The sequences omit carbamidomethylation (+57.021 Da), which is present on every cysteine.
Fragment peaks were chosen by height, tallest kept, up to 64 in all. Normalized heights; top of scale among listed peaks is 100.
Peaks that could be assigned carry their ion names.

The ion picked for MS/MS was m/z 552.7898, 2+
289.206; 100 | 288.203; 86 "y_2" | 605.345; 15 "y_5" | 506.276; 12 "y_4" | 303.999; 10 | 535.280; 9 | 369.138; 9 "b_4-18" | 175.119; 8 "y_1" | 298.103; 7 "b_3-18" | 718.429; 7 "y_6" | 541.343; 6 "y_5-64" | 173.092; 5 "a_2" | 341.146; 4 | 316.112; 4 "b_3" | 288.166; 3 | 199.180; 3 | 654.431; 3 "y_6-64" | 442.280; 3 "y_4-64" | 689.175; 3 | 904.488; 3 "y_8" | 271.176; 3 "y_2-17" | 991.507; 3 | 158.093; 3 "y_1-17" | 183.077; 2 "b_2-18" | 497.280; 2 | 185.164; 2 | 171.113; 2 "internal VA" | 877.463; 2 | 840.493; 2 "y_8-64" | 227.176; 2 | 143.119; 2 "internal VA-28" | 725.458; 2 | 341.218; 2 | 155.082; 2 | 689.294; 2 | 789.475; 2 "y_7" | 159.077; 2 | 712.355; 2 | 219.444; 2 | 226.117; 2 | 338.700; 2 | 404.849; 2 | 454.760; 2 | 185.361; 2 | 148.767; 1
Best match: EADALVAM[+15.9949]LR - confident, 99%
Modified residues: oxidation on M8; Cleavages seen: 7 of 9; Protein: L-threonine ammonia-lyase (LOC100331665, A0AC58H3C9); Organism: Danio rerio; Observed mass: 1103.565 Da

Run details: Sample organism: Danio rerio. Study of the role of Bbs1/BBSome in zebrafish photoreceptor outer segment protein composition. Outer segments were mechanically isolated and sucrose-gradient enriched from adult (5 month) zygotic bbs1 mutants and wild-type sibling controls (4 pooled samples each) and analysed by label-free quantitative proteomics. The sample: material: photoreceptor outer segments (retina); genotype: bbs1 knockout; time: adult, 5 months; extract: sucrose gradient enriched outer segments. Proteins were cut into peptides with trypsin. Setup: Q Exactive HF, HCD.